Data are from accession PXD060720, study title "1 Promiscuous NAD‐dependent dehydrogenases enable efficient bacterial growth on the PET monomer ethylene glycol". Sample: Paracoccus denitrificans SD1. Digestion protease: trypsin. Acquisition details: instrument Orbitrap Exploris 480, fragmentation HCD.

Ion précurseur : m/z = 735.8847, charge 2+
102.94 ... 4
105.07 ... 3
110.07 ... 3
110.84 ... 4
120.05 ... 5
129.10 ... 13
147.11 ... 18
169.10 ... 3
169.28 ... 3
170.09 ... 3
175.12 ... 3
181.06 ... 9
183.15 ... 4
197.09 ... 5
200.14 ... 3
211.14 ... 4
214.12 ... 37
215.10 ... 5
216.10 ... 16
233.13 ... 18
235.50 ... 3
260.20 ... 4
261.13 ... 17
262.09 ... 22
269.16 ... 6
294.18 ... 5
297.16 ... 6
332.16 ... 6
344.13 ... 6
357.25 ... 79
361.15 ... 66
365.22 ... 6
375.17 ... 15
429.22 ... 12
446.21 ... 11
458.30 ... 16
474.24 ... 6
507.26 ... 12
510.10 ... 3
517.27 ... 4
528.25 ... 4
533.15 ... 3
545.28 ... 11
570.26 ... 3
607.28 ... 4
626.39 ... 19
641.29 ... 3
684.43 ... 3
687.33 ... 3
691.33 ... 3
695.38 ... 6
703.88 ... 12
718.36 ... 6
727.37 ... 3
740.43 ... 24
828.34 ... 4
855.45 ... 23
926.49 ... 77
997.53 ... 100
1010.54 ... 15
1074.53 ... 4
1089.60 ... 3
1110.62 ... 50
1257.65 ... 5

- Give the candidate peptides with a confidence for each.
  VNM(+15.99)LAADNPATPLK 99%

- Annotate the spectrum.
  129.10 y1-H2O | 147.11 y1 | 169.10 int(PA) | 183.15 int(PL-CO) | 197.09 b2-NH3 | 211.14 int(PL) | 214.12 b2 | 233.13 int(M(+15.99)L-CO) | 260.20 y2 | 261.13 int(M(+15.99)L) | 262.09 int(NM(+15.99)) | 297.16 b3-CH4SO | 344.13 b3-NH3 | 357.25 y3 | 361.15 b3 | 375.17 int(NM(+15.99)L) | 446.21 int(NM(+15.99)LA) | 458.30 y4 | 474.24 b4 | 528.25 b5-NH3 | 545.28 b5 | 626.39 y6 | 703.88 p-CH4SO²⁺ | 727.37 p-NH3²⁺ | 740.43 y7 | 855.45 y8 | 926.49 y9 | 997.53 y10 | 1110.62 y11 | 1257.65 y12

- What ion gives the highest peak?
  m/z 997.53 is identified as y10, representing the last 10 residues (AADNPATPLK), charge 1+.